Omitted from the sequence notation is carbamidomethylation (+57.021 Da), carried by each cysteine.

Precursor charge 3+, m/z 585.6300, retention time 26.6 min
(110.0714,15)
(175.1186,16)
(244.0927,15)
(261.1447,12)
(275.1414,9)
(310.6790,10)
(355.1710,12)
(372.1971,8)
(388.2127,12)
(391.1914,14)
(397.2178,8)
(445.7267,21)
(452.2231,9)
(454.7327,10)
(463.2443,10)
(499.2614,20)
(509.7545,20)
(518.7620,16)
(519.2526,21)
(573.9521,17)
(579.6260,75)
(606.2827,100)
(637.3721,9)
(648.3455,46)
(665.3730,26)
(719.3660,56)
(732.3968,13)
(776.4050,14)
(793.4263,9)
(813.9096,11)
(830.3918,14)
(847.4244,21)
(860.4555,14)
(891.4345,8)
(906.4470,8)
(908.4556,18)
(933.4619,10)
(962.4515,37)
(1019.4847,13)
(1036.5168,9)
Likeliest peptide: QSRPPVQDQLSQSER 0.99
Modified residues: none
Molecular formula: C71H119N25O27
Precursor mass error: -1.5 ppm
Intensity explained: 84%
Source protein: Zinc transporter ZIP4 (SLC39A4, Q6P5W5)
Protein positions: 312-326
Stretches of unproven order: S2-R3, P4-V6, S13-E14
Fragment assignments: y1+ = 175.12 | int(QD) = 244.09 | b5-NH3++ = 275.14 | b3-NH3+ = 355.17 | b3+ = 372.20 | b7-H2O++ = 388.21 | y3+ = 391.19 | b7++ = 397.22 | b8-H2O++ = 445.73 | b4-NH3+ = 452.22 | b8++ = 454.73 | b9-H2O++ = 509.75 | b9++ = 518.76 | y4+ = 519.25 | precursor-H2O+++ = 579.63 | y5+ = 606.28 | a6+ = 637.37 | b6-NH3+ = 648.35 | b6+ = 665.37 | y6+ = 719.37 | b7-NH3+ = 776.41 | b7+ = 793.43 | y14++ = 813.91 | y7-NH3+ = 830.39 | y7+ = 847.42 | b8-NH3+ = 891.43 | b8+ = 908.46 | y8+ = 962.45 | b9-NH3+ = 1019.48 | b9+ = 1036.52

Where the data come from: Origin (species): Homo sapiens. Fragmentation was carried out by HCD.